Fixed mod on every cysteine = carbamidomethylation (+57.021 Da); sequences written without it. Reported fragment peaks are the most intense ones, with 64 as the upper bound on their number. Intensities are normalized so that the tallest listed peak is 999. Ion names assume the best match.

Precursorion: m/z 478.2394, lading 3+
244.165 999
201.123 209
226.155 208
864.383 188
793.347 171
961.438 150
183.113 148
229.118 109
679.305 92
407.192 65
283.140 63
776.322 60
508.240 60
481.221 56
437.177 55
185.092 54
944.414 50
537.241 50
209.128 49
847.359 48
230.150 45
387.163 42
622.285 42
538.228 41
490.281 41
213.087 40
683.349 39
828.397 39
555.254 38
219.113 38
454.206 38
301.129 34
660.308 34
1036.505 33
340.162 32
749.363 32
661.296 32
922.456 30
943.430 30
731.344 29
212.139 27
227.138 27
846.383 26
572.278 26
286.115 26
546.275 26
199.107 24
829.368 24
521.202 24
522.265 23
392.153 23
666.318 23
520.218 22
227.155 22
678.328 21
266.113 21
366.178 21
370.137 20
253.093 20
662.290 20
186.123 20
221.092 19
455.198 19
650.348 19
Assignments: {"a2": 201.123, "y2-H2O": 226.155, "y2-NH3": 227.138, "y2-H2O+i": 227.155, "b2": 229.118, "y2": 244.165, "PAN internal": 283.140, "NGN internal": 286.115, "PANG internal": 340.162, "NGNT internal": 387.163, "KYD internal": 407.192, "PANGN internal": 454.206, "TKYD internal": 508.240, "y4": 522.265, "PANGNT internal": 555.254, "y5": 650.348, "y12(2+)": 660.308, "y8": 922.456, "y9": 1036.505}
Likeliest peptide: IDPANGNTKYDPK 99%
Mods: none
Calculated monoisotopic mass: 1431.6994 Da
Cleavages seen: 7 of 12
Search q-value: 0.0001
Stretches of unproven order: P3-A4, G6-T8, Y10-D11, P12-K13

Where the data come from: enzyme=trypsin. Spectra were acquired by HCD fragmentation; the instrument was Q Exactive.